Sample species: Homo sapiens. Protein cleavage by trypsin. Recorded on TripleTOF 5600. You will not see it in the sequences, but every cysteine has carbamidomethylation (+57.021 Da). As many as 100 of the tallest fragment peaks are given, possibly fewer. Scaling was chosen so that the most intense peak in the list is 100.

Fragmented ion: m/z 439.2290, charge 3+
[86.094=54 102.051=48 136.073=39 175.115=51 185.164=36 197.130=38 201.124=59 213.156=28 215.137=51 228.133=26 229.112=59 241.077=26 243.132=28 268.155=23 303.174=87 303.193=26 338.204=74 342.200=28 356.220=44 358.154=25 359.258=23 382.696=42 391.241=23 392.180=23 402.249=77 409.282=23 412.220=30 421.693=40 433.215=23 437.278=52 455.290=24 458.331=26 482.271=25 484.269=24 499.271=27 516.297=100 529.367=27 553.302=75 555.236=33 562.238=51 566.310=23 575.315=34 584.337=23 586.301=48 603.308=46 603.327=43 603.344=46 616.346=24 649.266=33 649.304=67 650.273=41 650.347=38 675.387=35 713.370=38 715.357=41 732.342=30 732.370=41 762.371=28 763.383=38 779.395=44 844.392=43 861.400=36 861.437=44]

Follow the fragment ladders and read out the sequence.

In neutral form, the 3+ precursor at m/z 439.2290 has a mass of 1314.665 Da.

For the y series, read from the C-terminus and start from water plus a proton (19.018):
y2 303.174: +284.156 = possibly Q + R
y3 402.249: +99.075 = V
y4 516.297: +114.048 = N
y5 603.327: +87.030 = S
y6 732.370: +129.043 = E
y7 861.400: +129.030 = E
MH+ - last y ion: 454.27 = a gap that this step does not resolve

The b ladder begins at 1.007 (a proton) and is read from the N-terminus:
b2 243.132: +242.125 = possibly E + L/I, or K + N
b3 356.220: +113.088 = L/I
b4 455.290: +99.070 = V
b5 584.337: +129.047 = E
b6 713.370: +129.033 = E

Together the steps give {242.125}LVEESNV{284.156}, with each open stretch written as its mass. Any L could be I.

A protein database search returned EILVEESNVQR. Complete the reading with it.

242.125 Da is EI, whose residues add up to 242.127.
284.156 Da is QR, whose residues add up to 284.160.
Peptide mass: 1314.678 Da (calculated).

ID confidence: probable
Explained peaks: y_2 (303.174), y_3 (402.249), y_4 (516.297), y_5 (603.327), y_6 (732.370), y_7 (861.400), b_2 (243.132), b_3 (356.220), b_4 (455.290), b_5 (584.337), b_6 (713.370), y_4-17 (499.271), y_5-17 (586.301), y_7-17 (844.392), b_3-18 (338.204), b_4-18 (437.278), b_5-18 (566.310), a_2 (215.137), Imm-L/I (86.094)